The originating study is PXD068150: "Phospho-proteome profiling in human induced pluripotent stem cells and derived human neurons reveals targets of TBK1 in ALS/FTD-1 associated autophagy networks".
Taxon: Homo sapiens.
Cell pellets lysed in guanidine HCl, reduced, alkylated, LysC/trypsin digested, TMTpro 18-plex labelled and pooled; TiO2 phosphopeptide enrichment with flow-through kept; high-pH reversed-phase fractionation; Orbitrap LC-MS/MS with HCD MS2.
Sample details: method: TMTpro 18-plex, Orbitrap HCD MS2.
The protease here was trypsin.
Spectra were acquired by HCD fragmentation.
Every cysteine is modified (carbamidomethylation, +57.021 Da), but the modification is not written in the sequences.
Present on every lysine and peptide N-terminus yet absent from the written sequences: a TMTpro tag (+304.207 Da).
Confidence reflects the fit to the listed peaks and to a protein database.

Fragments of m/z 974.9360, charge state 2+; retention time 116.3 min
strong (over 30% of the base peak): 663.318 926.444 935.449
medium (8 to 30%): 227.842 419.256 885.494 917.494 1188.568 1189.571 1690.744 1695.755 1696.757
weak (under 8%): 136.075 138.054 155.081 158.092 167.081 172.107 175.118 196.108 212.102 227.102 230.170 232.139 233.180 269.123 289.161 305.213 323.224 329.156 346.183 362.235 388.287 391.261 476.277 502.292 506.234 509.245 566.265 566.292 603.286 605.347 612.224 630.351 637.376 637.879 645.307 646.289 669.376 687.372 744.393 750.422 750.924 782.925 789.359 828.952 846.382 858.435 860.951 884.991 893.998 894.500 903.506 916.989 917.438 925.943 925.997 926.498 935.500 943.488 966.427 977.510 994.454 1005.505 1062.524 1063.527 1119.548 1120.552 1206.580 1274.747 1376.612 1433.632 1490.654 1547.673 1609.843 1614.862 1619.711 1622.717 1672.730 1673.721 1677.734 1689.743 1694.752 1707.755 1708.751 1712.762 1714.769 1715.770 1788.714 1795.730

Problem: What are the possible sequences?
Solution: GGGPGGGNFGGS[+79.9663]PGYGGGR, firm, 99%

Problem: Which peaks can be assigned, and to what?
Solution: 175.118 -> y1, 232.139 -> y2, 289.161 -> y3, 346.183 -> y4, 509.245 -> y5, 566.265 -> y6, 663.318 -> y7, 362.235 -> b1, 419.256 -> b2, 476.277 -> b3, 630.351 -> b5, 687.372 -> b6, 744.393 -> b7, 858.435 -> b8, 1005.505 -> b9, 1062.524 -> b10, 1119.548 -> b11, 158.092 -> y1-NH3, 329.156 -> y4-NH3, 646.289 -> y7-NH3, 789.359 -> y9-H3PO4, 846.382 -> y10-H3PO4, 1188.568 -> b12-H3PO4, 391.261 -> a2, 977.510 -> a9, 925.943 -> prec-H3PO4²⁺, 966.427 -> prec-NH3²⁺, 212.102 -> int(GGP), 269.123 -> int(GGPG), 136.075 -> immonium Y, 305.213 -> intact tag, 1063.527 -> b10 isotope, 1120.552 -> b11 isotope, 1189.571 -> b12-H3PO4 isotope

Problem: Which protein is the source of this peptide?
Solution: Heterogeneous nuclear ribonucleoproteins A2/B1 (HNRNPA2B1, P22626), residues 248 to 266.

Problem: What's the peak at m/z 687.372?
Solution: Ion b6 is the peak at m/z 687.372: the first 6 residues (GGGPGG), charge 1+.